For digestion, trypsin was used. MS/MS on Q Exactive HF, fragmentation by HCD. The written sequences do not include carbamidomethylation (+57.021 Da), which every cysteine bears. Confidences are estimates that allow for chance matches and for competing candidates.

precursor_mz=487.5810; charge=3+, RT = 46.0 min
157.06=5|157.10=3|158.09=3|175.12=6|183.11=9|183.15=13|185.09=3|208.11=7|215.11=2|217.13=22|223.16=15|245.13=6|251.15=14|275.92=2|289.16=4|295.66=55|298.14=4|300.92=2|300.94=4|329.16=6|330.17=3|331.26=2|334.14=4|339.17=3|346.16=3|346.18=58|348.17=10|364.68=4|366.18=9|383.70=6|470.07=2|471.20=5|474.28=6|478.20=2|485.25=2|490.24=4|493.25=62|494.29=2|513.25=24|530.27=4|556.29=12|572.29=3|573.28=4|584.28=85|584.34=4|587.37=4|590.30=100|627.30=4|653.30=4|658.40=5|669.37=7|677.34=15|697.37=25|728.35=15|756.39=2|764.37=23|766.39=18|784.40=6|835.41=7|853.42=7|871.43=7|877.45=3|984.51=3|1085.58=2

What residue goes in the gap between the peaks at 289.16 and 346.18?
A residue mass of 57.02, that of glycine (G), matches the observed gap of 57.02.

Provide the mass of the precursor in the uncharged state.
Result 1459.721 Da; calc: (m/z − 1.00728) × 3.

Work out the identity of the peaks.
{"175.12": "y1 +R", "289.16": "y3 +GG", "346.18": "y4 +G", "493.25": "y5 +F", "590.30": "y6 +P", "295.66": "y6²⁺", "677.34": "y7 +S", "339.17": "y7²⁺", "764.37": "y8 +S", "877.45": "y9 +L", "251.15": "b2 +HI", "366.18": "b3 +D", "513.25": "b4 +F", "584.28": "b5 +A", "697.37": "b6 +L", "784.40": "b7 +S", "871.43": "b8 +S", "158.09": "y1-NH3", "215.11": "y2-NH3", "329.16": "y4-NH3", "573.28": "y6-NH3", "330.17": "y7-H2O²⁺", "348.17": "b3-H2O", "766.39": "b7-H2O", "383.70": "b7-H2O²⁺", "853.42": "b8-H2O", "223.16": "a2", "556.29": "a5", "669.37": "a6", "157.10": "internal-SP-CO", "185.09": "internal-SP", "217.13": "internal-PF-CO", "245.13": "internal-PF", "334.14": "internal-DFA"}

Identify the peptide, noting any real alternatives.
#1 HIDFALSSPFGGGR | 99%

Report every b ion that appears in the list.
b2, b3, b4, b5, b6, b7 and b8.